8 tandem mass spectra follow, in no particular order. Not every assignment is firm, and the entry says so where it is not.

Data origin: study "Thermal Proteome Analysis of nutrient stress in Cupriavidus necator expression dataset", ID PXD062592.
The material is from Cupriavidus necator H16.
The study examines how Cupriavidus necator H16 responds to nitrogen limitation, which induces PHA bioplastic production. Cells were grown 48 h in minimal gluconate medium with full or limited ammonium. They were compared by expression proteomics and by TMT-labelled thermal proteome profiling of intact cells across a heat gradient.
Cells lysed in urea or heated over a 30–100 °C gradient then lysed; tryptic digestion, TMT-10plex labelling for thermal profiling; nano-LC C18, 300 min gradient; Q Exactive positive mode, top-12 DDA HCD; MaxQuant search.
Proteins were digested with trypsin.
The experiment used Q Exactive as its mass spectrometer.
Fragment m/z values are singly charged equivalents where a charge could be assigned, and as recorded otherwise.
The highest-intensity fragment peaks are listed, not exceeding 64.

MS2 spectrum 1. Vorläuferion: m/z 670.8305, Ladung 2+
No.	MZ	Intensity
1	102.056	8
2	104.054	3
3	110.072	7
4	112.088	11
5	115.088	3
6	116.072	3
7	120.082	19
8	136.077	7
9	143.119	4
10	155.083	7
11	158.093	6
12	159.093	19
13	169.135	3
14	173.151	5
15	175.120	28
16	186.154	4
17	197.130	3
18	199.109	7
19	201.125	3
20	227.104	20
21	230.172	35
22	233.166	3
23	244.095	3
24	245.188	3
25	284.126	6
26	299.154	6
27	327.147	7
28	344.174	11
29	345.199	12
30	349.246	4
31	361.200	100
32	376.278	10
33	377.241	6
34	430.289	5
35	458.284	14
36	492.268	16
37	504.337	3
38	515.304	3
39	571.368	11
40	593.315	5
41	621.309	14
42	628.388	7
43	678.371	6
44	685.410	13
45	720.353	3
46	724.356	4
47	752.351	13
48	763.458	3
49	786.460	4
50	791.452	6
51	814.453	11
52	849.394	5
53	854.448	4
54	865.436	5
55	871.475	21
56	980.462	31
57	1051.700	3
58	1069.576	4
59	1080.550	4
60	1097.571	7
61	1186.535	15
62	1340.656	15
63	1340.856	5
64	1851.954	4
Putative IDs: {"[+229.1629]-FDEMLDWR": "secure"}
Chemical formula: C58[13C]4H90N13[15N]O17S
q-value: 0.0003
Protein: Circularly permuted type 2 ATP-grasp protein (H16_A1180, Q0KCF0)
Residues: 6-13
Order not fixed by the main ion series: none
Labelled peaks: 361.200: y2 | 230.172: cleaved tag | 980.462: b6 | 175.120: y1 | 159.093: imm. W | 120.082: imm. F | 492.268: b2 | 1340.656: parent | 621.309: b3 | 752.351: b4 | 112.088: imm. R-NH3 | 344.174: y2-NH3 | 102.056: imm. E | 158.093: y1-NH3 | 377.241: b1 | 865.436: b5 | 849.394: y6 | 593.315: a3 | 724.356: a4 | 349.246: a1 | 104.054: imm. M | 720.353: y5

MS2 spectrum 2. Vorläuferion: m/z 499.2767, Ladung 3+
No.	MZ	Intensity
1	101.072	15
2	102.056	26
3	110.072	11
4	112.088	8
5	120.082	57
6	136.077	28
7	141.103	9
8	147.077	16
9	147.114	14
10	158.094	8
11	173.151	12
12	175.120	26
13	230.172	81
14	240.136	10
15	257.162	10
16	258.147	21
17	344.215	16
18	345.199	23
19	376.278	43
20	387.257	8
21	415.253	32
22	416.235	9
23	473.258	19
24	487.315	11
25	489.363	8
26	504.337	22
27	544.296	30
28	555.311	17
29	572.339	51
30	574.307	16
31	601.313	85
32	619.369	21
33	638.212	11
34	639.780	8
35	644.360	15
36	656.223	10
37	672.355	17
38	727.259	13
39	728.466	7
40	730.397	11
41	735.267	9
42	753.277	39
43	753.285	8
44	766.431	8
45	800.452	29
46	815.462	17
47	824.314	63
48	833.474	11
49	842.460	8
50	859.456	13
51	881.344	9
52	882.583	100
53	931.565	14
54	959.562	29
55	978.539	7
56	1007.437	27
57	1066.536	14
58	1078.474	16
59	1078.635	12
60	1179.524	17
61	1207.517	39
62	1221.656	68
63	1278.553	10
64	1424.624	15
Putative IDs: {"DAGEK[+229.1629]FDQK[+229.1629]": "favoured"}
Labelled peaks: 230.172: cleaved tag | 120.082: imm. F | 376.278: y1 | 102.056: imm. E | 504.337: y2 | 619.369: y3 | 101.072: imm. Q | 859.456: b6-H2O | 487.315: y2-NH3 | 730.397: b5 | 766.431: y4

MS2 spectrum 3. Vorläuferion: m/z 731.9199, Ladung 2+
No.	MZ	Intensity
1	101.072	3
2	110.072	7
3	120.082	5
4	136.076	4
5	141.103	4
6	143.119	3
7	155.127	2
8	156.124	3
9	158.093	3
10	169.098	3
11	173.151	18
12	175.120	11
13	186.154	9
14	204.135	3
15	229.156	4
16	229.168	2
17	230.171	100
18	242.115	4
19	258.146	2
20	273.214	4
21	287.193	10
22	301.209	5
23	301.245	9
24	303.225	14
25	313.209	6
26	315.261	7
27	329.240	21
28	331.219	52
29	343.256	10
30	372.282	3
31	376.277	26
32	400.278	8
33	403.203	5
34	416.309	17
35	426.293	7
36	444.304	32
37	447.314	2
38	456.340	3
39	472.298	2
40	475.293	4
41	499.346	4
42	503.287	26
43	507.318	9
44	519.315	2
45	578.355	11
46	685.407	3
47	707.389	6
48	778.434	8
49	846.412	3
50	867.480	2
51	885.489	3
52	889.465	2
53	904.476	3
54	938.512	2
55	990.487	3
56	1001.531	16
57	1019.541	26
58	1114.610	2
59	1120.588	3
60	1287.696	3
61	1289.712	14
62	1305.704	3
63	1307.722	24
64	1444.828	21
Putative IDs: {"[+229.1629]-TIP[+15.9949]QAEAMK[+229.1629]": "favoured"}
Labelled peaks: 230.171: cleaved tag | 331.219: b1 | 444.304: b2 | 376.277: y1 | 1019.541: y7 | 416.309: a2 | 1001.531: y7-H2O | 303.225: a1 | 578.355: y3 | 507.318: y2 | 778.434: y5 | 426.293: b2-H2O | 707.389: y4 | 101.072: imm. Q | 685.407: b4 | 885.489: b6 | 867.480: b6-H2O | 889.465: y6-NH3 | 1114.610: y8-H2O | 938.512: b7-H2O

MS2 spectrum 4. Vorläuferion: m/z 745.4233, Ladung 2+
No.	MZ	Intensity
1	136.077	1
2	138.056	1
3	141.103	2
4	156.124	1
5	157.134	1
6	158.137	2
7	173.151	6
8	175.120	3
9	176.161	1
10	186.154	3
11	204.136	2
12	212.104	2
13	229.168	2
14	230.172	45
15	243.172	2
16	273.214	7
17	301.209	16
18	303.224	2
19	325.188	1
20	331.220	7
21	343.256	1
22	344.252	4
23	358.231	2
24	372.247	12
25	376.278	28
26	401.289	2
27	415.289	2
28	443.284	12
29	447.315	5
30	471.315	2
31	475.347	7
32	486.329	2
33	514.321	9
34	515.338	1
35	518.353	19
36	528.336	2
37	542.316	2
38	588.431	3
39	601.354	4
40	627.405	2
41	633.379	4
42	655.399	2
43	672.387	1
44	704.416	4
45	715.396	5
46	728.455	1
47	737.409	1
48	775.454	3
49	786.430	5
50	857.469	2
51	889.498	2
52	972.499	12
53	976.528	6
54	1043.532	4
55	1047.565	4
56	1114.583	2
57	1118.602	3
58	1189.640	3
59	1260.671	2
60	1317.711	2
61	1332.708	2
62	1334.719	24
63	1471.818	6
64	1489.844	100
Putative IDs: {"[+229.1629]-AAAASNAADAAK[+229.1629]": "secure"}
Chemical formula: C57[13C]8H110N16[15N]2O21
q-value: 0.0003
Protein: LIPOPROTEIN (H16_A3341, Q0K6G1)
Residues: 49-60
Order not fixed by the main ion series: none
Labelled peaks: 1489.844: parent | 230.172: cleaved tag | 376.278: y1 | 518.353: y3 | 301.209: b1 | 443.284: b3 | 972.499: b9 | 372.247: b2 | 514.321: b4 | 273.214: a1 | 976.528: y8 | 447.315: y2 | 715.396: b6 | 786.430: b7 | 633.379: y4 | 601.354: b5 | 704.416: y5 | 1043.532: b10 | 344.252: a2 | 1047.565: y9 | 1189.640: y11 | 775.454: y6 | 1118.602: y10 | 889.498: y7 | 1114.583: b11 | 415.289: a3 | 857.469: b8 | 486.329: a4

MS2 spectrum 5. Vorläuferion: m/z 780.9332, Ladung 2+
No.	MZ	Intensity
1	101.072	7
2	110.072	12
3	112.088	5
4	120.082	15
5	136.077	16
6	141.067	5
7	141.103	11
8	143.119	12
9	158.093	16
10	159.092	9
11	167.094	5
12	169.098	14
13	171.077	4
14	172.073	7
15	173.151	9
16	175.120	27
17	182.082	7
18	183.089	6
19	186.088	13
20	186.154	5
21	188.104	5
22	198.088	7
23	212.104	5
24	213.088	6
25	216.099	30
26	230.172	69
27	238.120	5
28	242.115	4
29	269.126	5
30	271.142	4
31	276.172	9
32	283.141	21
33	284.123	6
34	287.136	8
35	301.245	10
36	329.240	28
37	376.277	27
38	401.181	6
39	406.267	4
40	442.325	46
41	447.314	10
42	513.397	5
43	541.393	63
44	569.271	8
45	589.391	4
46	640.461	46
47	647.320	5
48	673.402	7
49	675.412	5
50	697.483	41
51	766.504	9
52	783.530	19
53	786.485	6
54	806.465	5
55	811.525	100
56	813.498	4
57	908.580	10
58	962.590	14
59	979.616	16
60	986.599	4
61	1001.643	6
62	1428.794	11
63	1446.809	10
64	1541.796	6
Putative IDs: {"[+229.1629]-VLVVGNPANTNAY": "secure"}
Chemical formula: C67[13C]4H114N17[15N]O21
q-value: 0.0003
Protein: Malate dehydrogenase (mdh, Q0K8F5)
Residues: 127-139
Order not fixed by the main ion series: N9-A12
Labelled peaks: 811.525: b6 | 230.172: cleaved tag | 541.393: b3 | 640.461: b4 | 442.325: b2 | 697.483: b5 | 216.099: int. NT | 329.240: b1 | 283.141: int. NPA | 783.530: a6 | 136.077: imm. Y | 158.093: int. AN-CO | 979.616: b8 | 962.590: b8-NH3 | 169.098: int. PA | 186.088: int. AN | 141.103: int. PA-CO | 908.580: b7 | 301.245: a1 | 287.136: int. ANT | 569.271: int. PANTNA | 182.082: y1 | 172.073: int. GN | 198.088: int. NT-H2O | 401.181: int. ANTN | 269.126: int. GNP | 513.397: a3 | 188.104: int. NT-CO | 212.104: int. NP | 271.142: int. VGN

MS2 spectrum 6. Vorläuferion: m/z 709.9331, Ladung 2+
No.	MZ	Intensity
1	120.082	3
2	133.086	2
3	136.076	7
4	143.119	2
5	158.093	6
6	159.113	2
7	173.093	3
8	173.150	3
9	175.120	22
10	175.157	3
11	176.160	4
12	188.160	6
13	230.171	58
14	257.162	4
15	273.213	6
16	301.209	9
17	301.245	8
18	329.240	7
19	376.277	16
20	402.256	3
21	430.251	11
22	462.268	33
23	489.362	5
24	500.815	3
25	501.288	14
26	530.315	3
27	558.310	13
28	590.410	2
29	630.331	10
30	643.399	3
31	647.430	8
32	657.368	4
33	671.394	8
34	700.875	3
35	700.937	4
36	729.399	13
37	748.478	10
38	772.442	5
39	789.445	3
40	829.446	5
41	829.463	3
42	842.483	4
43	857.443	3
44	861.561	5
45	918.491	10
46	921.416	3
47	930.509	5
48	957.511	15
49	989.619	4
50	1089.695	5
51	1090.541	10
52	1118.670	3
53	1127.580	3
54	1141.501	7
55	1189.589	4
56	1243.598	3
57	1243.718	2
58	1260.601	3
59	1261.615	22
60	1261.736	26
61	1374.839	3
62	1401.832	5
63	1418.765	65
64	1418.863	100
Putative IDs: {"[+229.1629]-AEQLTGTLK[+229.1629]": "secure"}
Chemical formula: C57[13C]8H113N13[15N]2O19
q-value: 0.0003
Protein: ABC-type transporter, periplasmic component: PAAT family (H16_A0472, Q0KEE9)
Residues: 23-31
Order not fixed by the main ion series: none
Labelled peaks: 1418.863: parent | 230.171: cleaved tag | 376.277: y1 | 558.310: b3 | 430.251: b2 | 748.478: y5 | 301.209: b1 | 671.394: b4 | 647.430: y4 | 273.213: a1 | 772.442: b5 | 861.561: y6 | 930.509: b7 | 489.362: y2 | 989.619: y7 | 700.937: parent-H2O++ | 402.256: a2 | 643.399: a4 | 829.463: b6 | 530.315: a3 | 1118.670: y8 | 590.410: y3

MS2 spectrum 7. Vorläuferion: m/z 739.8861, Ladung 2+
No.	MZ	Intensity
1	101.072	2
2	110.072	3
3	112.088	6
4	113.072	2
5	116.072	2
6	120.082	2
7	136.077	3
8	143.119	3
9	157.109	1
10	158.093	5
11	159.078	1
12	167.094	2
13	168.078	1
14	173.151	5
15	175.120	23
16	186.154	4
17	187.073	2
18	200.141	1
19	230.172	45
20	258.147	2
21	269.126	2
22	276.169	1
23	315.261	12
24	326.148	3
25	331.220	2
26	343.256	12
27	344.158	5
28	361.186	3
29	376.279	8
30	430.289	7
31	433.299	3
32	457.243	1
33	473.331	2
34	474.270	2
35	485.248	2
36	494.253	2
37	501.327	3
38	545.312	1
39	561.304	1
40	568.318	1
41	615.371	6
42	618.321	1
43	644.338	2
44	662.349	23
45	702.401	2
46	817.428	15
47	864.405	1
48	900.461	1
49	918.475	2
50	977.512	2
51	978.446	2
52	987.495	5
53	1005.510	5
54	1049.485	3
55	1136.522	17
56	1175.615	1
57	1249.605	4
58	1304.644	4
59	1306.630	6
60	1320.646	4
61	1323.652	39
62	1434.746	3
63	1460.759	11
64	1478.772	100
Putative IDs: {"[+229.1629]-ISANSDTSIGER": "secure"}
Chemical formula: C57[13C]4H104N17[15N]O24
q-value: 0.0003
Protein: Chaperonin GroEL (groEL, Q0KDR7)
Residues: 150-161
Order not fixed by the main ion series: none
Labelled peaks: 1478.772: parent | 230.172: cleaved tag | 662.349: y6 | 175.120: y1 | 1136.522: y11 | 817.428: b6 | 343.256: b1 | 315.261: a1 | 430.289: b2 | 112.088: imm. R-NH3 | 615.371: b4 | 158.093: y1-NH3 | 344.158: y3-NH3 | 1005.510: b8 | 987.495: b8-H2O | 1304.644: b11 | 501.327: b3 | 1049.485: y10 | 361.186: y3 | 918.475: b7 | 978.446: y9 | 702.401: b5 | 473.331: a3 | 474.270: y4 | 644.338: y6-H2O | 258.147: int. SIG | 977.512: a8 | 561.304: y5 | 157.109: y1-H2O | 457.243: y4-NH3 | 1175.615: b10 | 864.405: y8 | 900.461: b7-H2O

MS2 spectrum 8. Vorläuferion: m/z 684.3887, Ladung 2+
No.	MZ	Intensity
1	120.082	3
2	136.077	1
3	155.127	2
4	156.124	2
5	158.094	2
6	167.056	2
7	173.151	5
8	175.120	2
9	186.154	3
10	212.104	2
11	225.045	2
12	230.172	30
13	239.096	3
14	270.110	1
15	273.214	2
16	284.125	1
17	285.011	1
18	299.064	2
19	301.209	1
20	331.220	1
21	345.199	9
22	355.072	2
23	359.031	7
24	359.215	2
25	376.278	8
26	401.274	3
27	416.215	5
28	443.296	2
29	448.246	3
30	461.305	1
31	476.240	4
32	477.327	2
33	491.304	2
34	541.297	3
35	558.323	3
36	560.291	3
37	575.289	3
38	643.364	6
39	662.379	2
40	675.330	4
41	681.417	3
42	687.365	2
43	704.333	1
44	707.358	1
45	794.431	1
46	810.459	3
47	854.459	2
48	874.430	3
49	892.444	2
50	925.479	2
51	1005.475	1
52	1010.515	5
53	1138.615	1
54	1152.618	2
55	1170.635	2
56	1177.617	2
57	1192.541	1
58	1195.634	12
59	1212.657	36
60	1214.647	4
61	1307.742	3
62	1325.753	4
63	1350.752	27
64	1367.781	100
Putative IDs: {"[+229.1629]-GRDEGFTK[+229.1629]": "probable"}
Chemical formula: C54[13C]8H100N14[15N]2O18
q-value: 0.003
Protein: Dihydrolipoyl dehydrogenase (pdhL, Q0KBV8)
Residues: 513-520
Order not fixed by the main ion series: G5-F6
Labelled peaks: 1367.781: parent | 230.172: cleaved tag | 376.278: y1 | 874.430: b6-NH3 | 810.459: y5 | 558.323: b3 | 120.082: imm. F | 681.417: y4 | 541.297: y7++ | 687.365: b4 | 477.327: y2 | 925.479: y6 | 443.296: b2